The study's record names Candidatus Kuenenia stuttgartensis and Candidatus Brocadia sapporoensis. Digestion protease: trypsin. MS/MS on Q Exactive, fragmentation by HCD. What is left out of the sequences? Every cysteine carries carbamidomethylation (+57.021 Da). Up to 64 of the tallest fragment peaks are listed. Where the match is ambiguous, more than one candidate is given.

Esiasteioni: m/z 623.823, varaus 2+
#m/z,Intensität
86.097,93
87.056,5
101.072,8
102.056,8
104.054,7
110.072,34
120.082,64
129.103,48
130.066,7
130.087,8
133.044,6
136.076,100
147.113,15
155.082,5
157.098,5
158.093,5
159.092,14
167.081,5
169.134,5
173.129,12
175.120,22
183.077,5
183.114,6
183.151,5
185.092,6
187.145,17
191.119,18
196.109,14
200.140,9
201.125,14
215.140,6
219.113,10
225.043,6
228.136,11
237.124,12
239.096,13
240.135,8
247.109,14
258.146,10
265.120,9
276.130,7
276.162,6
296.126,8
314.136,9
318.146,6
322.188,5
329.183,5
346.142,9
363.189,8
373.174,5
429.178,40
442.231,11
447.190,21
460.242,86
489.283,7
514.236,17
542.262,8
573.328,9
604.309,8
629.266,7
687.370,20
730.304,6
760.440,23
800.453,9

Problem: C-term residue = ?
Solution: K (lysine).

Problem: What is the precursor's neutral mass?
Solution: From (m/z − 1.00728) × 2 we get 1245.631 Da.

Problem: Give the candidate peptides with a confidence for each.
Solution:
* [Gln->pyro-Glu]-QAYTINIPSEK, probability 0.99

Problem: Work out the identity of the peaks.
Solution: immonium L/I = 86.097 | immonium N = 87.056 | immonium Q = 101.072 | immonium E = 102.056 | y1-H2O = 129.103 | y1-NH3 = 130.087 | immonium Y = 136.076 | y1 = 147.113 | a2 = 155.082 | PS-CO internal = 157.098 | PS-H2O internal = 167.081 | b2 = 183.077 | PS internal = 185.092 | TI-CO internal = 187.145 | IN-CO internal = 200.140 | TI internal = 215.140 | IN internal = 228.136 | YT-CO internal = 237.124 | YT-H2O internal = 247.109 | y2-H2O = 258.146 | YT internal = 265.120 | PSE-H2O internal = 296.126 | PSE internal = 314.136 | a3 = 318.146 | TIN internal = 329.183 | b3 = 346.142 | y3 = 363.189 | b4-H2O = 429.178 | y4-H2O = 442.231 | b4 = 447.190 | y4 = 460.242 | b5-H2O = 542.262 | y5 = 573.328 | y6 = 687.370 | y7 = 800.453

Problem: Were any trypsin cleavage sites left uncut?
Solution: Missed cleavages: none.